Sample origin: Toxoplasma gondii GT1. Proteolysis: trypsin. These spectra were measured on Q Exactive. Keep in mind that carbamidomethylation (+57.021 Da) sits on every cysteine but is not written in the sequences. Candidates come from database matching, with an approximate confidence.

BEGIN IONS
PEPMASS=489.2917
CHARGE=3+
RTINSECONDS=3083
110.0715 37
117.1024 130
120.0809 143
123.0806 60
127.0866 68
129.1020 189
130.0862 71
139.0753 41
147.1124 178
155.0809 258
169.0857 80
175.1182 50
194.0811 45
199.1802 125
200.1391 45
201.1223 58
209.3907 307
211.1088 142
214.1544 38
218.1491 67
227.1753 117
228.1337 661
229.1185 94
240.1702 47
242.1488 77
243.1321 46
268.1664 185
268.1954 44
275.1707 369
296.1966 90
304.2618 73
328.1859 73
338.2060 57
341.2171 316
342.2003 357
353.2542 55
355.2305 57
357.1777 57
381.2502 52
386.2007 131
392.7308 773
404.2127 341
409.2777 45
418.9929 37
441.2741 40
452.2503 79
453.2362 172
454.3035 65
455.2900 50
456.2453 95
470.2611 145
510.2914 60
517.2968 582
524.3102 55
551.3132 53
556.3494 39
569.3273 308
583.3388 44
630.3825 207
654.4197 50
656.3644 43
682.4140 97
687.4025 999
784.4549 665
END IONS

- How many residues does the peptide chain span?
  Residues: 14.

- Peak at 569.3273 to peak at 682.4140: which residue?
  The separation is 113.0867, consistent with leucine or isoleucine (L/I) at residue mass 113.0841.

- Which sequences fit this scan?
  VQLLDLPGIIEGAK
ID confidence: 0.99

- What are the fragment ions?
  y1 147.11
y2 218.15
y3 275.17
y4 404.21
y5 517.30
y6 630.38
y7 687.40
y8 784.45
y8²⁺ 392.73
b2 228.13
b3 341.22
b4 454.30
b5 569.33
b6 682.41
y1-H2O 129.10
y1-NH3 130.09
y2-NH3 201.12
y4-H2O 386.20
b2-NH3 211.11
b5-H2O 551.31
a2 200.14
a6 654.42
internal PG-CO 127.09
internal PG 155.08
internal LL-CO 199.18
internal QL-CO 214.15
internal LL 227.18
internal LD 229.12
internal QL 242.15
internal IE 243.13
internal LPG 268.17
internal LLD 342.20
internal QLL 355.23
internal LPGI 381.25
internal QLLD 470.26
internal PGIIE 510.29